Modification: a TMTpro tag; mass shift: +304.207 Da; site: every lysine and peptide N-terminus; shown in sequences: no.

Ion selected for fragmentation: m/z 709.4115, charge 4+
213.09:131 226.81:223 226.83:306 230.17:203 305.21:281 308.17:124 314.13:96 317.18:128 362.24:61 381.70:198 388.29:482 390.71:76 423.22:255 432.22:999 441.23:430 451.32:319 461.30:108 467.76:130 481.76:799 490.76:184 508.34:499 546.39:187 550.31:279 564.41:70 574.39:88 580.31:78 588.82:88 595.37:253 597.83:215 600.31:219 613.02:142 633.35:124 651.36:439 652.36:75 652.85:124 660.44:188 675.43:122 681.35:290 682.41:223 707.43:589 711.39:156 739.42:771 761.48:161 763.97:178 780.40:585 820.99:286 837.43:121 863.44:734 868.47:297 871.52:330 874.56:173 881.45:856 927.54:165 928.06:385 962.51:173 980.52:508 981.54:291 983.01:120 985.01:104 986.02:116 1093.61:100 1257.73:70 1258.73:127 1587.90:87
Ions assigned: 305.21 = whole tag; 362.24 = b1; 451.32 = y1; 508.34 = y2; 546.39 = internal-LK; 550.31 = b3; 595.37 = y3; 633.35 = b4-18; 651.36 = b4; 660.44 = internal-NLK; 675.43 = internal-KLE; 682.41 = y4; 707.43 = y8^2; 739.42 = y5; 761.48 = internal-TNLK; 763.97 = y9^2; 780.40 = b5; 820.99 = y10^2; 863.44 = b6-18; 868.47 = y6; 871.52 = y11^2; 881.45 = b6; 927.54 = b12^2; 928.06 = y12^2; 962.51 = b7-18; 980.52 = b7; 981.54 = y7; 1093.61 = b8
Proposed peptides:
1. GSTTETVLTNLKLEGSSGK (prob. 99%)
Mods: only the fixed ones | Chemical formula: C104[13C]21H215N25[15N]6O41 | Theoretical neutral mass: 2833.6218 Da | Precursor mass error: -1.7 ppm | Explained intensity: 56% | Cleavages seen: 17 of 18 | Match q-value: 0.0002

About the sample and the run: Protein cleavage by trypsin. Note that the instrument was Orbitrap Fusion Lumos.